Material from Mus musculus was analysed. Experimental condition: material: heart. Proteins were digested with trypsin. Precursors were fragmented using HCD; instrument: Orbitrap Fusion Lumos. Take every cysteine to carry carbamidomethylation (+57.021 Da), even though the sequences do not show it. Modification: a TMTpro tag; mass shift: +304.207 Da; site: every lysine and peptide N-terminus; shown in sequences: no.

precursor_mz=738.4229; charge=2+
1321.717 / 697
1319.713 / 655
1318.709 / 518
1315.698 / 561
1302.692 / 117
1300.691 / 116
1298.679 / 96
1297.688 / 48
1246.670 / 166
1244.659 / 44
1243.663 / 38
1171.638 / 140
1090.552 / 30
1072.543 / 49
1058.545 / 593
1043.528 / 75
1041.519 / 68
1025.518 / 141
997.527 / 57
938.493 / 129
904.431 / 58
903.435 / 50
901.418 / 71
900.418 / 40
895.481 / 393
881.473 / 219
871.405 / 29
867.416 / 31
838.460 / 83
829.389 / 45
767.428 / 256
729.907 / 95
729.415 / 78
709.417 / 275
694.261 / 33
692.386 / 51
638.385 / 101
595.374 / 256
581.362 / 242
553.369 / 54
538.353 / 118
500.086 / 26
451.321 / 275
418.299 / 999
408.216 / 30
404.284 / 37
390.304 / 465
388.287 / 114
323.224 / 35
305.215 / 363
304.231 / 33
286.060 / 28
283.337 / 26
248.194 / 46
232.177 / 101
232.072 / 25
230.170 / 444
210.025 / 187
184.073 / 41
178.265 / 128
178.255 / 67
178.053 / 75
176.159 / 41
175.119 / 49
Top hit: IYGENGSK
Match confidence: 99%
Not ruled out: none found
Bond coverage: 7 of 7
Protein: LIM domain only 7 (Lmo7, A0AAQ4VMW3)
Protein's organism: Mus musculus
Measured neutral mass: 1474.831 Da
Interpreted peaks: 418.30 = b1, 1058.55 = y7, 390.30 = a1, 895.48 = y6, 305.22 = whole tag, 451.32 = y1, 709.42 = y4, 595.37 = y3, 767.43 = b4, 581.36 = b2, 881.47 = b5, 1025.52 = b7, 938.49 = b6, 538.35 = y2, 638.39 = b3, 729.91 = prec-NH3²⁺, 838.46 = y5, 729.42 = prec-H2O²⁺, 1041.52 = y7-NH3, 997.53 = a7, 553.37 = a2, 692.39 = y4-NH3